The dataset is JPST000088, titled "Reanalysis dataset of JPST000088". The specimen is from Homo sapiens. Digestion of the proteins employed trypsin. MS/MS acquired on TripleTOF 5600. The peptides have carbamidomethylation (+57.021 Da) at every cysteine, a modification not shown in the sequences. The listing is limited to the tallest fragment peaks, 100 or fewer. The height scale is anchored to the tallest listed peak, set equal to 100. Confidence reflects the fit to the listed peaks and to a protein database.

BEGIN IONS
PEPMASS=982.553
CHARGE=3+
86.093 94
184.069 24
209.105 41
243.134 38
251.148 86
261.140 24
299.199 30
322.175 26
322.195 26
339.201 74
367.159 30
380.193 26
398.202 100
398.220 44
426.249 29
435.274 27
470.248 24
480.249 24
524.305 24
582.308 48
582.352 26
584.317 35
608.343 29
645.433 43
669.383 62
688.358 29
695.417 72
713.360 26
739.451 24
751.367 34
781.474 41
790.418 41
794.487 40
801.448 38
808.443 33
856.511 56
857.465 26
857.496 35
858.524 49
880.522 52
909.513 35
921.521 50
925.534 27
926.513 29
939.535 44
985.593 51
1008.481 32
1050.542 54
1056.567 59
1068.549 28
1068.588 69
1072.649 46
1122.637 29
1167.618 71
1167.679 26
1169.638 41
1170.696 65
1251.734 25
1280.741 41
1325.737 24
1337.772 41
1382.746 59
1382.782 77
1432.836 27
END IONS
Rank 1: EASPLQSLLEVLGLLGGVIMMVLIAHLE [fairly high, 90%]
Calculated mass: 2944.6381 Da
Share of listed intensity explained: 37%
Bond coverage: 12 of 27
Protein match: Zinc transporter SLC39A7 (SLC39A7, Q92504)
Location: 442-469
Organism: Homo sapiens
Neutral mass: 2944.637 Da
Fragment ions:
* 86.093 = immonium L/I
* 243.134 = y2-H2O
* 261.140 = y2
* 339.201 = y6-H2O²⁺
* 367.159 = b4-H2O
* 380.193 = y3-H2O
* 398.202 = y3
* 480.249 = b5-H2O
* 695.417 = y6
* 713.360 = b7
* 794.487 = y7
* 921.521 = b9-H2O
* 925.534 = y8
* 939.535 = y18²⁺
* 1050.542 = b10-H2O
* 1056.567 = y9
* 1068.549 = b10
* 1167.618 = b11
* 1169.638 = y10
* 1325.737 = y12
* 1382.746 = y13